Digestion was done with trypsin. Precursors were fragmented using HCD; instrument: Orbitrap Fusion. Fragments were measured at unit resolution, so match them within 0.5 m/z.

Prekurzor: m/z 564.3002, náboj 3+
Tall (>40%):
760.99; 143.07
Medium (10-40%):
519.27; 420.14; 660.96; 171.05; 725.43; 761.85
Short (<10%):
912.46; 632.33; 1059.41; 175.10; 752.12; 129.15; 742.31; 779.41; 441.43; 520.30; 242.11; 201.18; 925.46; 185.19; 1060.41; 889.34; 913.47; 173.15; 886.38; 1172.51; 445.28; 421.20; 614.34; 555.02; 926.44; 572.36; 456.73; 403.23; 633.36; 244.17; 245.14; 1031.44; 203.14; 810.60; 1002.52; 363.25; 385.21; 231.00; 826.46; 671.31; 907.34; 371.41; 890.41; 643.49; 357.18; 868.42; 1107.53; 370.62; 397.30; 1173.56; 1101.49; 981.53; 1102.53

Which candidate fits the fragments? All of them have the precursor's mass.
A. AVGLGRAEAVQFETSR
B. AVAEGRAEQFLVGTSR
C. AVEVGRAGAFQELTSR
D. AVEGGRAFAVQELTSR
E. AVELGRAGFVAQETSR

Chosen: B (AVAEGRAEQFLVGTSR). b and y ions that find a matching peak: 5 for A, 19 for B, 7 for C, 6 for D and 5 for E.

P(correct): 99%
Peak identities: y_1 175.10 | y_3 363.25 | y_4 420.14 | y_5 519.27 | y_6 632.33 | y_7 779.41 | y_10 1107.53 | y_12++ 660.96 | y_13++ 725.43 | y_14++ 760.99 | y_15++ 810.60 | b_2 171.05 | b_3 242.11 | b_9 912.46 | b_9++ 456.73 | b_10 1059.41 | b_11 1172.51 | y_2-H2O 244.17 | y_4-NH3 403.23 | y_6-H2O 614.34 | y_8-H2O++ 445.28 | a_2 143.07 | y_4 M+1 421.20 | y_5 M+1 520.30 | y_6 M+1 633.36 | b_9 M+1 913.47 | b_10 M+1 1060.41 | b_11 M+1 1173.56